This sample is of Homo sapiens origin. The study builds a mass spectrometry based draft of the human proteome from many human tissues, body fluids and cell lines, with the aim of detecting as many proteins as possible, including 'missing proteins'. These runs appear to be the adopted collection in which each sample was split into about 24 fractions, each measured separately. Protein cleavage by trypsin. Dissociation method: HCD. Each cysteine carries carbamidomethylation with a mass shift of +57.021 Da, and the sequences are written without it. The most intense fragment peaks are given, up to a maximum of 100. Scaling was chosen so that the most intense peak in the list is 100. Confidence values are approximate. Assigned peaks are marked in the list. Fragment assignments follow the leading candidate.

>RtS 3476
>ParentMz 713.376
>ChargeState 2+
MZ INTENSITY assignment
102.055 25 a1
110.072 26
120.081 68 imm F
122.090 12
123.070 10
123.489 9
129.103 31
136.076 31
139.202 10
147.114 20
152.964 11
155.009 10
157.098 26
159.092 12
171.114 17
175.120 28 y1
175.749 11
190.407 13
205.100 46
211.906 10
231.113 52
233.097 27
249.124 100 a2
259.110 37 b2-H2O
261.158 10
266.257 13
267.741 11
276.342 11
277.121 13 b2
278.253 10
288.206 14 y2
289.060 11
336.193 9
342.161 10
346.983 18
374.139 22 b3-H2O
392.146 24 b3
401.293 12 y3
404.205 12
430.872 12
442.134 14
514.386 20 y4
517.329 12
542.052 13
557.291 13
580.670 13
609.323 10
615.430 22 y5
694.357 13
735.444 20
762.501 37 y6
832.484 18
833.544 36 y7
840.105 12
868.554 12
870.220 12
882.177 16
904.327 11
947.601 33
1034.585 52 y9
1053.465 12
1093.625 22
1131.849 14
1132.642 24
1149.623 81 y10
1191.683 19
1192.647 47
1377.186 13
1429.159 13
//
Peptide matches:
  (ac)-SFDSNAFTLLLR | 0.99
Formula: C65H100N16O20
Explained intensity: 40%
Bonds covered: 9 of 11
Source protein: COMM domain-containing protein 3 (COMMD3, Q9UBI1)
Order taken from the database: S1-F2, S4-N5